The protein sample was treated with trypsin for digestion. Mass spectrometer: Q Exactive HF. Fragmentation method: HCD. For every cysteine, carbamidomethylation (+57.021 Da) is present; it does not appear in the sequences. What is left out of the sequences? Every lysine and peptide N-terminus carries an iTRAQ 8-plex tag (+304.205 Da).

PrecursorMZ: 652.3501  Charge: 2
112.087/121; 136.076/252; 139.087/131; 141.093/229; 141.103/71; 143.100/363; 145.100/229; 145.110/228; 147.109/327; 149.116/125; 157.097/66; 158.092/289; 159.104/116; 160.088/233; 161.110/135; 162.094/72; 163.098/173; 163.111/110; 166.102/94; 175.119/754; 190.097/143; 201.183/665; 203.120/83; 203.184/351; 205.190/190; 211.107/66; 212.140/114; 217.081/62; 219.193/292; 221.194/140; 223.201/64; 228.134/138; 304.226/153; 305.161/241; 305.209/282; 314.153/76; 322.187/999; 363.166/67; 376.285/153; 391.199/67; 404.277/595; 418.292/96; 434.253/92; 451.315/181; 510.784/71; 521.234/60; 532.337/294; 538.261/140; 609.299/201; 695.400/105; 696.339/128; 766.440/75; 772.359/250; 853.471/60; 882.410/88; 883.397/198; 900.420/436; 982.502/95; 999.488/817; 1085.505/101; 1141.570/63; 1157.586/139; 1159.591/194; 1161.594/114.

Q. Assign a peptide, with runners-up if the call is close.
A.
* VQYASEFR, 99%

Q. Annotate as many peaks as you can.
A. Imm-R-NH3 112.087, Imm-Y 136.076, y1-NH3 158.092, y1 175.119, internal SE 217.081, y2-NH3 305.161, y2 322.187, internal QYA 363.166, a1 376.285, b1 404.277, y4-NH3 521.234, b2 532.337, y4 538.261, y5 609.299, b3 695.400, b4 766.440, y6 772.359, b5 853.471, y7-H2O 882.410, y7-NH3 883.397, y7 900.420, b6 982.502

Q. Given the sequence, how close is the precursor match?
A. Computed m/z 652.3510, giving -1.4 ppm error.

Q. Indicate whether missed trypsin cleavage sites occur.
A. No missed sites.

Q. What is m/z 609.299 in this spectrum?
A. m/z 609.299 is labelled y5, which refers to the last 5 residues (ASEFR), charge 1+.